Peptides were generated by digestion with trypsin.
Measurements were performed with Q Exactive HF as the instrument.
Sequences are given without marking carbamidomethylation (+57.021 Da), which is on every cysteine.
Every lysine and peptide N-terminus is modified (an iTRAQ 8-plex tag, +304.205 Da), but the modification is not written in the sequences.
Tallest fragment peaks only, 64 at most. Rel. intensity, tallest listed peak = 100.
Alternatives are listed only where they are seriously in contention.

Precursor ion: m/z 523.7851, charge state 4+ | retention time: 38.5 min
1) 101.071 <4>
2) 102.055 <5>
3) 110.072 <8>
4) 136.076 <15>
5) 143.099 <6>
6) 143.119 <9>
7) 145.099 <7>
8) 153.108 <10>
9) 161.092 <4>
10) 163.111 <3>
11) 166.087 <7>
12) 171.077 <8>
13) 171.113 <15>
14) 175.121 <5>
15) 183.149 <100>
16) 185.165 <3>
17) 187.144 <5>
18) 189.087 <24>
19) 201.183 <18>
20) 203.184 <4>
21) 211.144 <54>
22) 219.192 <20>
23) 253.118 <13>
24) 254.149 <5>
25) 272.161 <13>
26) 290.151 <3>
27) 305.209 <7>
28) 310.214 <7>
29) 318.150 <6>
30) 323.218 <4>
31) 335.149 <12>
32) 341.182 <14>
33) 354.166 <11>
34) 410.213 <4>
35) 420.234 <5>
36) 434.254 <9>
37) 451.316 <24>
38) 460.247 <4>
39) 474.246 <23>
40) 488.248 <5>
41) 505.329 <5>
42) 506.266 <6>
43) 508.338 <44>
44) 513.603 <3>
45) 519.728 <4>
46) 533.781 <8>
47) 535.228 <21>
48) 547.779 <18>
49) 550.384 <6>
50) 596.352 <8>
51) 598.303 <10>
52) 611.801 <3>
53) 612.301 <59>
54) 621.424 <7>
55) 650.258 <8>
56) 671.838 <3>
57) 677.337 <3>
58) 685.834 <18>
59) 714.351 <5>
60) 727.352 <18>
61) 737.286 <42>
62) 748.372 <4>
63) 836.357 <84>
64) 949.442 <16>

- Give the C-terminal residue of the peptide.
  Lysine, K.

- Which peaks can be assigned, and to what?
  451.316 [y1 +K]; 508.338 [y2 +G]; 621.424 [y3 +L]; 420.234 [b1 +D]; 410.213 [b4^2 +RNE]; 474.246 [b5^2 +Q]; 547.779 [b6^2 +F]; 612.301 [b7^2 +E]; 685.834 [b8^2 +F]; 727.352 [b9-H2O^2]; 254.149 [internal TLG-H2O]; 272.161 [internal TLG]; 101.071 [imm(Q)]; 102.055 [imm(E)]

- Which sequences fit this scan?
  1) DRNEQFEFTLGK [0.99]

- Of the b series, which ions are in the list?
  b1, b4, b5, b6, b7 and b8.